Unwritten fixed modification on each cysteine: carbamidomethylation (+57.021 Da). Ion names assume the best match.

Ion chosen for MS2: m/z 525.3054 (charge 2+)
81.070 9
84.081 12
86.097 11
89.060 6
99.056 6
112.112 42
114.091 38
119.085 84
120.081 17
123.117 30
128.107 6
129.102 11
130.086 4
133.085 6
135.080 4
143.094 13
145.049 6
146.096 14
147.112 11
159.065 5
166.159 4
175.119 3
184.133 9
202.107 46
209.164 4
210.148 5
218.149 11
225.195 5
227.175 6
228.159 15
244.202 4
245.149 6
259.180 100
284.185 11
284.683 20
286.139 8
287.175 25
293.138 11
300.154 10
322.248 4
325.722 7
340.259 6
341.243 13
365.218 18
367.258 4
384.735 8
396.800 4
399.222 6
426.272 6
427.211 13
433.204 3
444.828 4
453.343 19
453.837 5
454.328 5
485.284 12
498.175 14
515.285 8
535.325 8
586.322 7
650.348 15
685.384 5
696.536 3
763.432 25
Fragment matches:
147.112	y1
218.149	y2
365.218	y3
535.325	y5
650.348	y6
763.432	y7
287.175	b2
515.285	b4
586.322	b5
685.384	b6
129.102	y1-H2O
130.086	y1-NH3
146.096	a1
259.180	a2
286.139	internal-DAV
300.154	internal-LDA
399.222	internal-LDAV
433.204	internal-DAVF
84.081	immonium K-NH3
86.097	immonium L/I
120.081	immonium F
Likeliest peptide: [+26.0157]-FLLDAVFAK (probable)
Share of listed intensity explained: 38%
Cleavages seen: 7 of 8
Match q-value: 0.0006
Protein match: Ubiquitin carboxyl-terminal hydrolase 47 (Usp47, Q8BY87)
Measured neutral mass: 1048.596 Da

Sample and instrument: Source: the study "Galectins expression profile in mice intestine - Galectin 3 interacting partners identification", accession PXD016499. Source species: Mus musculus. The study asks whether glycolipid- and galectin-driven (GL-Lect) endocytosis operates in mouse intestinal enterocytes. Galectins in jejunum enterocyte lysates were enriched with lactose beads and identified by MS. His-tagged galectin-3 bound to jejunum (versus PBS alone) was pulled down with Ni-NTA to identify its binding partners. Digest: trypsin. Fragmentation used: HCD.